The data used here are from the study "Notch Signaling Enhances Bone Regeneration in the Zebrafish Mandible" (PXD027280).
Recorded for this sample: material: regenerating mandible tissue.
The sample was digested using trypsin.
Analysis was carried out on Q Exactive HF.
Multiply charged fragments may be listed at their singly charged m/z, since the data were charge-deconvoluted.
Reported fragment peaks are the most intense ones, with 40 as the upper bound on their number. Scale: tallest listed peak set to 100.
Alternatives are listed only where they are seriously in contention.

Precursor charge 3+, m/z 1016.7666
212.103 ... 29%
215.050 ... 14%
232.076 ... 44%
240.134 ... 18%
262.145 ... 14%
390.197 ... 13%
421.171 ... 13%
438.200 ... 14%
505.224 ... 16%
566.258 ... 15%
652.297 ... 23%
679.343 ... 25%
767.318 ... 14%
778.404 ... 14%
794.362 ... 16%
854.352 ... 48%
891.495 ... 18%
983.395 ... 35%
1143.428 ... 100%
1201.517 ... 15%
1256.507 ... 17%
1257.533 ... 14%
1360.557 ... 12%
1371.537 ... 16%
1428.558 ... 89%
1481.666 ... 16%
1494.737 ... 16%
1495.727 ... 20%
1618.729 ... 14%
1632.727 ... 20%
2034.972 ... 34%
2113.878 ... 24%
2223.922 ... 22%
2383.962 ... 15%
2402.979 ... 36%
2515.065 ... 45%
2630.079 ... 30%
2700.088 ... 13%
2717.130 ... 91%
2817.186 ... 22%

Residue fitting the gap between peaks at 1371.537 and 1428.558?
The difference is 57.021, which corresponds to glycine (G), residue mass 57.021.

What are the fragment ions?
390.197 -> y3 +QDK; 505.224 -> y4 +D; 652.297 -> y5 +F; 767.318 -> y6 +D; 854.352 -> y7 +S; 983.395 -> y8 +E; 1143.428 -> y9 +C(+57.02); 1256.507 -> y10 +I; 1371.537 -> y11 +D; 1428.558 -> y12 +G; 778.404 -> b7; 891.495 -> b8 +I; 438.200 -> internal-PNPE; 566.258 -> internal-PNPEQ; 679.343 -> internal-PNPEQI

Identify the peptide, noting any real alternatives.
LVPNPEQIDDNNDGVGDIC(+57.02)ESDFDQDK [90%]

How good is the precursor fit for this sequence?
m/z (calc) = 1016.7719; error = -5.2 ppm.

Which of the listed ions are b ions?
b7 and b8.

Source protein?
Thrombospondin-4-B (thbs4b, Q8JGW0), residues 674 to 700.